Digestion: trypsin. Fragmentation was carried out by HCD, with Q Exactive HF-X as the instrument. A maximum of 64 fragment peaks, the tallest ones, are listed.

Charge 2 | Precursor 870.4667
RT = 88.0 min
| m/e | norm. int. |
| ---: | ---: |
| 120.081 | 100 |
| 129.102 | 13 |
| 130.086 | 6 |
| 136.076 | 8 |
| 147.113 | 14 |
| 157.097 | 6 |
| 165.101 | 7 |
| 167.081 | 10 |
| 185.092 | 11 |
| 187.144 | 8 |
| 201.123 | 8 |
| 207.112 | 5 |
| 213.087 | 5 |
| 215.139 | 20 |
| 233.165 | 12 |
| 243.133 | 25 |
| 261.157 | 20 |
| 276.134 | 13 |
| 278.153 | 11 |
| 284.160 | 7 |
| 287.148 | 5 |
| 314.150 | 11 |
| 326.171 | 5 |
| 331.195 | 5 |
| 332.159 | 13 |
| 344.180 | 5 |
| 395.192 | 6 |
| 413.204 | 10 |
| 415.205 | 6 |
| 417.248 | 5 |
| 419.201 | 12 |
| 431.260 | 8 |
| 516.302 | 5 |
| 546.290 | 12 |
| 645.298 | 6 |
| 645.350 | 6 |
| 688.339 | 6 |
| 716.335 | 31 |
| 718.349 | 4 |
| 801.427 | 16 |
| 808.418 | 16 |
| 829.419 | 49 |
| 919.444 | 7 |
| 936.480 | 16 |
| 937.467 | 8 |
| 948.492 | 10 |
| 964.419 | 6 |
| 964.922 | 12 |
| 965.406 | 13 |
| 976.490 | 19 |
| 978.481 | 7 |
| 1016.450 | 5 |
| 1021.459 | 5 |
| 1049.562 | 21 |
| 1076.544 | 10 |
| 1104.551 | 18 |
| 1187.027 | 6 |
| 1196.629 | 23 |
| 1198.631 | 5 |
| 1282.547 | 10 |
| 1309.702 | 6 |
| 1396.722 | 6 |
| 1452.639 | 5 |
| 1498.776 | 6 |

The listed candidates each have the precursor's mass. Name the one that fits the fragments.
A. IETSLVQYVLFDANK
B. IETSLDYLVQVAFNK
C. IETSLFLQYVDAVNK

The answer is C.

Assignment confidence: 99%
Fragment annotation: Imm-F at 120.081, y1-H2O+ at 129.102, y1-NH3+ at 130.086, Imm-Y at 136.076, y1+ at 147.113, int SL at 201.123, a2+ at 215.139, b2+ at 243.133, y2+ at 261.157, b3-H2O+ at 326.171, b3+ at 344.180, b4-H2O+ at 413.204, y4+ at 431.260, y5+ at 546.290, y6+ at 645.350, y7+ at 808.418, y8-NH3+ at 919.444, y8+ at 936.480, y9+ at 1049.562, y10+ at 1196.629, y11+ at 1309.702, y12+ at 1396.722